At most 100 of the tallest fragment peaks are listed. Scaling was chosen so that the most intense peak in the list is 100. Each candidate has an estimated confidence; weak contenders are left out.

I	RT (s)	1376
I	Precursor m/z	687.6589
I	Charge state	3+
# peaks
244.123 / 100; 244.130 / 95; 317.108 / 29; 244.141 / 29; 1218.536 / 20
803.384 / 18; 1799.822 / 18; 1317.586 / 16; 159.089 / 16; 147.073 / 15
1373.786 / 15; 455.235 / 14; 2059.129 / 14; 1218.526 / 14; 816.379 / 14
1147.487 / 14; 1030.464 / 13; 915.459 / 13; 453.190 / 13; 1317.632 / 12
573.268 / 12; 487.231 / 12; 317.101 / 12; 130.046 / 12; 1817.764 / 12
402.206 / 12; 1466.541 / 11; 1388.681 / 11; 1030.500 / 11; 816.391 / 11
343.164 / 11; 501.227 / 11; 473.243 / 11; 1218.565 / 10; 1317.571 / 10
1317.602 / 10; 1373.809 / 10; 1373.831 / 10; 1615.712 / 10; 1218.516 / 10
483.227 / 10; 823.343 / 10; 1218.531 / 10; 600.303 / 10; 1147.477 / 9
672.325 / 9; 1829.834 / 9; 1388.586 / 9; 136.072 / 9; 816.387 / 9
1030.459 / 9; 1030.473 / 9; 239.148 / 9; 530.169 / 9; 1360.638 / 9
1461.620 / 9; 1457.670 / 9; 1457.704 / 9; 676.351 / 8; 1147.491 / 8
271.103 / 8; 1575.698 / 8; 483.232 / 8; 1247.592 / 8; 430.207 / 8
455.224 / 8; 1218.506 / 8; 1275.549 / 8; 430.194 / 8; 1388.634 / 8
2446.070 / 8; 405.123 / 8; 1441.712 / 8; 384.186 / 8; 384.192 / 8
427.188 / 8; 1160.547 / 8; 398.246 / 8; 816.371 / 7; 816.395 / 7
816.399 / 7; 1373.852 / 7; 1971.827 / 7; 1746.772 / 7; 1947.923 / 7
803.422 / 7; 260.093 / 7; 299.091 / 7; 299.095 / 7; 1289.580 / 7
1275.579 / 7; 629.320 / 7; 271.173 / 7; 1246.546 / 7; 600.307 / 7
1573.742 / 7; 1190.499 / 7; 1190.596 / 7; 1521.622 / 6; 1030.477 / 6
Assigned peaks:
- 147.073: y1 +Q
- 244.130: y2 +P
- 573.268: y5 +EEA
- 816.387: y7 +SR
- 915.459: y8 +V
- 1030.477: y9 +D
- 1275.549: y11 +NM
- 1461.620: y12 +W
- 816.379: y14^2+ +AV
- 260.093: b3 +SDG
- 317.108: b4 +G
- 430.194: b5 +I
- 501.227: b6 +A
- 600.303: b7 +V
- 1746.772: b16
- 1817.764: b17 +A
- 130.046: y1-NH3
- 427.188: y4-NH3
- 299.095: b4-H2O
- 483.227: b6-H2O
- 1799.822: b17-H2O
- 473.243: a6
- 343.164: internal DGGI
- 159.089: Imm-W
Match: SDGGIAVWNMDVSREEAPQ
Match confidence: firm
Modifications: none; Formula: C86H133N25O32S; Calculated monoisotopic mass: 2059.9269 Da; Intensity explained: 30%; Bonds covered: 13 of 18; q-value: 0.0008; From protein: WD repeat and FYVE domain-containing protein 1 (WDFY1, Q8IWB7); Position in protein: 262-280; Taxon: Homo sapiens; Observed mass: 2059.955 Da; Order not shown by the fragments: S1-G3, N9-M10, S13-R14

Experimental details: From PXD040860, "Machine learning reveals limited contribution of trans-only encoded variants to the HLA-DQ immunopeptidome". Species of origin: Homo sapiens. Sample details: run type: fraction series; strain: IHW09061; material: HLA-homozygous B lymphoblastoid cells; medium: RPMI with 15% fetal bovine serum and sodium pyruvate; extract: HLA-DQ-bound peptides (SPVL3 antibody affinity eluate); fraction: RP-HPLC fraction 22. Data were acquired on peptides that had not been treated with a protease. Measurements were performed with TripleTOF 5600 as the instrument.